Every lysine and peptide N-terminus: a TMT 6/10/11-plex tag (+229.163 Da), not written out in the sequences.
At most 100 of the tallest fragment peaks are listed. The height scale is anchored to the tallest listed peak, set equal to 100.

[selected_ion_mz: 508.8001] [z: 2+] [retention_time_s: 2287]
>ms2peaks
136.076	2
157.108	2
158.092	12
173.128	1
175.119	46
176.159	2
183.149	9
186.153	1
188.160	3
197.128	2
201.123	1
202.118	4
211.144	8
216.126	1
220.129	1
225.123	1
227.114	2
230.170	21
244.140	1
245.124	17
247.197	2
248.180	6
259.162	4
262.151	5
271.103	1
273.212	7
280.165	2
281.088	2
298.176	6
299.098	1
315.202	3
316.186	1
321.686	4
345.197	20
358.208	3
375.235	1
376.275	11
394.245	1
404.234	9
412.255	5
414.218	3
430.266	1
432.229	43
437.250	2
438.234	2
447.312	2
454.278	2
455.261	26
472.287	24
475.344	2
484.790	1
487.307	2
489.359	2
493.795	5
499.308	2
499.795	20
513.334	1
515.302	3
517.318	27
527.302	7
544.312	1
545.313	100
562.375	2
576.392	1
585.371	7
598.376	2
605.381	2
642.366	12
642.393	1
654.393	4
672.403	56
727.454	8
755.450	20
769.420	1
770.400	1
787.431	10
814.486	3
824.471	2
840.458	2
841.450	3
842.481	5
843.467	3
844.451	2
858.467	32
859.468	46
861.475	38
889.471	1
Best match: DSIPLSR
Chance of being right: 99%
Alternatives: n/a
PTMs: only the fixed ones | Theoretical neutral mass: 1015.5865 Da | Error: -0.8 ppm | Intensity explained: 69% | Cleavages seen: 6 of 6 | Protein: Gamma-glutamylcyclotransferase (Dmel\CG4306, Q9VVP9) | Neutral mass: 1015.586 Da
Explained peaks: 157.108 -> y1-18; 158.092 -> y1-17; 173.128 -> internal-SI-28; 175.119 -> y1; 183.149 -> internal-IP-28; 201.123 -> internal-SI; 211.144 -> internal-IP; 230.170 -> cleaved tag; 244.140 -> y2-18; 245.124 -> y2-17; 262.151 -> y2; 280.165 -> internal-SIP-18; 298.176 -> internal-SIP; 345.197 -> b1; 358.208 -> y3-17; 375.235 -> y3; 404.234 -> a2; 414.218 -> b2-18; 432.229 -> b2; 454.278 -> y4-18; 455.261 -> y4-17; 472.287 -> y4; 499.795 -> precursor-18^2; 517.318 -> a3; 527.302 -> b3-18; 545.313 -> b3; 585.371 -> y5; 642.366 -> b4; 654.393 -> y6-18; 672.403 -> y6; 727.454 -> a5; 755.450 -> b5; 814.486 -> a6; 824.471 -> b6-18; 842.481 -> b6

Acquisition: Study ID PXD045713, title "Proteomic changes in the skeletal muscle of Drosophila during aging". The sample was sourced from Drosophila melanogaster. Sample conditions: run type: fraction series; strain: w1118; material: thorax (skeletal muscle), male; mixed conditions: age 1 week and 8 weeks; fraction: 10. The sample was digested using trypsin. Instrument used: Orbitrap Fusion. Fragmentation used: HCD.